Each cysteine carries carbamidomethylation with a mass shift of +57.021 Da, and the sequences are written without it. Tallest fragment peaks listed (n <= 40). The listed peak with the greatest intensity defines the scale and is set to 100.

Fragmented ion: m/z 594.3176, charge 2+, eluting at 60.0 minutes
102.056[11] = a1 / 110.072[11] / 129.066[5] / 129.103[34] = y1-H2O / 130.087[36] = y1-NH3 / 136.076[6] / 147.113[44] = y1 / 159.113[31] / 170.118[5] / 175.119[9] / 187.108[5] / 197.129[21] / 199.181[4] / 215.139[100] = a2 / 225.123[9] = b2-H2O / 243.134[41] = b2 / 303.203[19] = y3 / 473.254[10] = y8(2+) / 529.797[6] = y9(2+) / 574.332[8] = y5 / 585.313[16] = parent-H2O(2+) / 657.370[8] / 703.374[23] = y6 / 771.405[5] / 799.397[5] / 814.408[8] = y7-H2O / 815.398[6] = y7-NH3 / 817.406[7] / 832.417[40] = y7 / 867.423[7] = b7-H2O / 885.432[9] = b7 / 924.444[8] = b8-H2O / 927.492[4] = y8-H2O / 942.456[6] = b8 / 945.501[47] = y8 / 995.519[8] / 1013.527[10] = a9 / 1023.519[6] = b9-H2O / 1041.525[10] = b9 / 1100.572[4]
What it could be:
1) ELLEERDGVK	99%
Mods: none
Monoisotopic mass: 1186.6194 Da
Cleavages seen: 8 of 9
Taxon: Bordetella bronchiseptica
Measured neutral mass: 1186.621 Da

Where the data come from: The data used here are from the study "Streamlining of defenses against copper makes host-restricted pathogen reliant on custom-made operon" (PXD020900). Sample: Bordetella bronchiseptica. Sample details: material: cells; medium: Stainer-Scholte medium. Enzymatic digestion was performed using trypsin. For these measurements the instrument was Q Exactive.